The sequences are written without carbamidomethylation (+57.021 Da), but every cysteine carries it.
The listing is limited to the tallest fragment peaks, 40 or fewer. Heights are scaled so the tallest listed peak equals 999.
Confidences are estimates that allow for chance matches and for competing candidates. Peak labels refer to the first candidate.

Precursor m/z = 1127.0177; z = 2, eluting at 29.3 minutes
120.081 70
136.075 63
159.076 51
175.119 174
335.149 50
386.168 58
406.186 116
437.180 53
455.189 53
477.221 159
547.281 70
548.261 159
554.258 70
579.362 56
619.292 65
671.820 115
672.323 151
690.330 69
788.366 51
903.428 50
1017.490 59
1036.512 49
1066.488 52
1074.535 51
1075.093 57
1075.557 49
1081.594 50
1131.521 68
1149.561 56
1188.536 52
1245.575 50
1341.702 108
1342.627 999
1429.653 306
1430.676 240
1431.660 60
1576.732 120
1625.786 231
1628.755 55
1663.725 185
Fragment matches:
| m/z | ion |
|---|---|
| 175.119 | y1 +R |
| 335.149 | y2 +C |
| 406.186 | y3 +A |
| 477.221 | y4 +A |
| 548.261 | y5 +A |
| 619.292 | y6 +A |
| 690.330 | y7 +A |
| 1017.490 | y12 |
| 1131.521 | y14 +GG |
| 1188.536 | y15 +G |
| 1245.575 | y16 +G |
| 1342.627 | y17 +P |
| 671.820 | y17(2+) |
| 1429.653 | y18 +S |
| 1576.732 | y19 +F |
| 159.076 | b2 +SA |
| 386.168 | b5-H2O |
| 120.081 | immonium F |
| 672.323 | y17(2+) M+1 |
Best match: SAASSSVSFSPGGGGGGAAAAAAAACR, probability 99%
Chemical formula: C90H145N31O35S
Precursor error: -1.4 ppm
Backbone bonds with an ion: 15 of 26
Source protein: Myb/SANT-like DNA-binding domain-containing protein 2 (MSANTD2, Q6P1R3)
Observed mass: 2252.021 Da
Residues whose order the peaks leave open: S1-A2, A3-S8, G16-A20

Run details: The origin of the sample is Homo sapiens. The sample: run type: fraction series; strain: MHCC97H; material: cells; health: hepatocellular carcinoma; method: Q Exactive, data-dependent LC-MS/MS. Fragmented using HCD.